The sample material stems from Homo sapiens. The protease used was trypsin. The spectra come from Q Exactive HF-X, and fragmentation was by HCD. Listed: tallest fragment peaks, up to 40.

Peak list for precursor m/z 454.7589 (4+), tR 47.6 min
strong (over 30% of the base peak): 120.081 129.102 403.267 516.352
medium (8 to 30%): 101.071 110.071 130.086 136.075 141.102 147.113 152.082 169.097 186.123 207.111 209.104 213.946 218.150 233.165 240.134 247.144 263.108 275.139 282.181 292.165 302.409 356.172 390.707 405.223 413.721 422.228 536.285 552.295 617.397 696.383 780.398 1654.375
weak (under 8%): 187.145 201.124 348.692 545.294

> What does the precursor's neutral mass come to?
Multiplying (m/z − 1.00728) by 4 gives a neutral mass of 1815.006 Da.

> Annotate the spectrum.
y1 +K = 147.113 | y2 +A = 218.150 | y3 +K(+57.02) = 403.267 | y4 +L = 516.352 | y5 +T = 617.397 | b2 +KY = 292.165 | b6 = 696.383 | b6^2 = 348.692 | b7^2 +F = 422.228 | b9^2 +ID = 536.285 | y1-H2O = 129.102 | y1-NH3 = 130.086 | y2-NH3 = 201.124 | b2-NH3 = 275.139 | internal AH = 209.104 | internal AHF = 356.172 | internal PVAH = 405.223 | internal PVAHF = 552.295 | immonium Q = 101.071 | immonium H = 110.071 | immonium F = 120.081 | immonium Y = 136.075

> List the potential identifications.
KYPVAHFIDQTLK(+57.02)AK
Estimated confidence: fairly high
Competing matches: none close

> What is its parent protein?
Plasma protease C1 inhibitor (SERPING1, P05155), residues 329 to 343.

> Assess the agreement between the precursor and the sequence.
Referenced to the computed m/z of 454.7584, the error is +1.2 ppm.